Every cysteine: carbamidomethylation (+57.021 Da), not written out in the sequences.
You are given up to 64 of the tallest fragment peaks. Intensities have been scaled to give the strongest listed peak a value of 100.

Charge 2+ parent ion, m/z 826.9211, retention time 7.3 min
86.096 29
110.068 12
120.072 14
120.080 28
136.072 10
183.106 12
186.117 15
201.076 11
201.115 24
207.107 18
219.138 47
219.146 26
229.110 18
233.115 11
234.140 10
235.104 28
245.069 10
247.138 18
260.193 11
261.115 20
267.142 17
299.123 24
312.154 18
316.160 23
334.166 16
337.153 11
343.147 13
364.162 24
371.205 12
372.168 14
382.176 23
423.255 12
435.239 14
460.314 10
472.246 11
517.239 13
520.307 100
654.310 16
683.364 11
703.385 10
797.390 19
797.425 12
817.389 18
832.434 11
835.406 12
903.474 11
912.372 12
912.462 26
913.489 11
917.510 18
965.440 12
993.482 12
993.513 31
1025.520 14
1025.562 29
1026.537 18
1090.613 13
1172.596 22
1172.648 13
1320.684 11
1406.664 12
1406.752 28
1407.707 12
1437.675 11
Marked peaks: 260.193 = y2 | 423.255 = y3 | 520.307 = y4 | 683.364 = y5 | 797.425 = y6 | 912.462 = y7 | 1025.520 = y8 | 1172.596 = y9 | 1406.664 = y11 | 247.138 = b2 | 316.160 = b3-H2O | 219.146 = a2 | 86.096 = imm. L/I | 120.080 = imm. F | 136.072 = imm. Y
Hits:
1. VFSFFIDNYPYLK: confident
Modifications: none
Molecular formula: C84H113N15O20
Calculated mass: 1651.8286 Da
Matched intensity: 31%
Bonds covered: 9 of 12
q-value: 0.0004
Precursor neutral mass: 1651.828 Da
Stretches of unproven order: V1-F2, S3-F4, L12-K13

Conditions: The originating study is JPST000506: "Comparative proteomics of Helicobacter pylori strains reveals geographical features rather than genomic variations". Conditions of this sample: organism: Helicobacter pylori. The peptides come from proteins digested with trypsin.